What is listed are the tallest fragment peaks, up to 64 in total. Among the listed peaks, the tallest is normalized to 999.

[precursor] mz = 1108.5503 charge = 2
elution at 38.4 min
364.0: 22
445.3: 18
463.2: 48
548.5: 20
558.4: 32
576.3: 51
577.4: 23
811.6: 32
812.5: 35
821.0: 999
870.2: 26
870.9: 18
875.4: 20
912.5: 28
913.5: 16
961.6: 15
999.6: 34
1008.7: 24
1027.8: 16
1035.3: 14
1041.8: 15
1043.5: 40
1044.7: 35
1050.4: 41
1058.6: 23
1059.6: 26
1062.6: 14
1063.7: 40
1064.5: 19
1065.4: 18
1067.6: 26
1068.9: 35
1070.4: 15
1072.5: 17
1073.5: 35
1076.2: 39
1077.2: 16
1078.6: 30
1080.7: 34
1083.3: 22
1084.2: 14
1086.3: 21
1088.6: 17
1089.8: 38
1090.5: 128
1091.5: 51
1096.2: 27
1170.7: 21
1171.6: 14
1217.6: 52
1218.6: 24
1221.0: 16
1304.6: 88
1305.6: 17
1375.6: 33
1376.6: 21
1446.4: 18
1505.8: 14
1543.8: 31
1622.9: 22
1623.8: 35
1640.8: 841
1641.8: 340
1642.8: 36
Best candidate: ISYLVPPAASPSSASGGGNGNGGAK 90%
PTMs: none; Chemical formula: C94H150N28O34; Calculated mass: 2215.0869 Da; Taxon: Chlamydomonas reinhardtii; Measured neutral mass: 2215.086 Da; Order not shown by the fragments: I1-S2, Y3-V5, P7-A8, P11-A14, S15-K25
Ions assigned:
548.5: a(5)
558.4: b(5)-H2O
576.3: b(5)
577.4: b(5) iso1
821.0: y(20) 2+
875.4: y(11)
912.5: b(9)
913.5: b(9) iso1
999.6: b(10)
1008.7: y(23) 2+
1078.6: b(11)-H2O
1217.6: y(15)
1218.6: y(15) iso1
1304.6: y(16)
1305.6: y(16) iso1
1375.6: y(17)
1376.6: y(17) iso1
1543.8: y(19)
1622.9: y(20)-H2O
1623.8: y(20)-NH3
1640.8: y(20)
1641.8: y(20) iso1

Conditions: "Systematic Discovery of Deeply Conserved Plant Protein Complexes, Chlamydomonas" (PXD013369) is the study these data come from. This sample is of Chlamydomonas reinhardtii origin. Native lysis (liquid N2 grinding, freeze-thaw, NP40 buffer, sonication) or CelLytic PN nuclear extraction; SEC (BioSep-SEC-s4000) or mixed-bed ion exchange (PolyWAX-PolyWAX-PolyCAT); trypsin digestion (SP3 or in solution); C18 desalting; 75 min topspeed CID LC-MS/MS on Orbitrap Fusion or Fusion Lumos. Recorded for this sample: run type: fraction series; material: whole cells; fraction: 50. Protein digestion was performed with trypsin. Ions fragmented via CID. Low-resolution MS/MS; allow 0.5 m/z on fragment masses.